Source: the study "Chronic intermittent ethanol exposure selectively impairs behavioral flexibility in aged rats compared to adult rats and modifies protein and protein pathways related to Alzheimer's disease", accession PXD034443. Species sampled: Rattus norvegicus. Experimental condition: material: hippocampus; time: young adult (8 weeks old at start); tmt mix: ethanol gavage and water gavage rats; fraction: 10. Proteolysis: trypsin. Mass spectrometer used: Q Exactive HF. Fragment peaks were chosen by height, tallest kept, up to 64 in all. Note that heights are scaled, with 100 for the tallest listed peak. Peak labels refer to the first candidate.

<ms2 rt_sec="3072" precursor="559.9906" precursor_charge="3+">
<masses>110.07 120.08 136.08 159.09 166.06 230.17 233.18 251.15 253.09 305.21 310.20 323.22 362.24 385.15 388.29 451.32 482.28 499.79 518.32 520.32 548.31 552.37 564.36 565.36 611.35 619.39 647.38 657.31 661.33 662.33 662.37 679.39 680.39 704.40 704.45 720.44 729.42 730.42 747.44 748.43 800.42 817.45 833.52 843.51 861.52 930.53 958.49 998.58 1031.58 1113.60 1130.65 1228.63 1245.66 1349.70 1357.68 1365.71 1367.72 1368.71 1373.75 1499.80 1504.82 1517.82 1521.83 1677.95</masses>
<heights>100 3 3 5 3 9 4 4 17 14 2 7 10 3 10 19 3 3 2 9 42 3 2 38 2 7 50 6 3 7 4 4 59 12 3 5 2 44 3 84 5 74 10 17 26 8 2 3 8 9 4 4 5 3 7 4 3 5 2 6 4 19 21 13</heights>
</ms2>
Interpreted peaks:
| m/z | ion |
|---|---|
| 110.07 | imm(H) |
| 159.09 | imm(W) |
| 251.15 | internal-IH |
| 253.09 | internal-HD |
| 305.21 | tag ion |
| 362.24 | b1 |
| 451.32 | y1 |
| 499.79 | b6++ |
| 520.32 | a2 |
| 548.31 | b2 |
| 565.36 | y2 |
| 619.39 | a3 |
| 647.38 | b3 |
| 662.37 | y3-H2O |
| 680.39 | y3 |
| 720.44 | a4 |
| 730.42 | b4-H2O |
| 748.43 | b4 |
| 800.42 | y4-NH3 |
| 817.45 | y4 |
| 833.52 | a5 |
| 843.51 | b5-H2O |
| 861.52 | b5 |
| 930.53 | y5 |
| 998.58 | b6 |
| 1031.58 | y6 |
| 1113.60 | b7 |
| 1130.65 | y7 |
| 1677.95 | precursor |
Putative IDs:
1) [TMTpro]-GWVTIHDNK[TMTpro] (0.99)
Molecular formula: C64[13C]14H122N16[15N]4O20
Mass error: +0.3 ppm
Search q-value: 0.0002
Organism: Rattus norvegicus
Observed mass: 1676.950 Da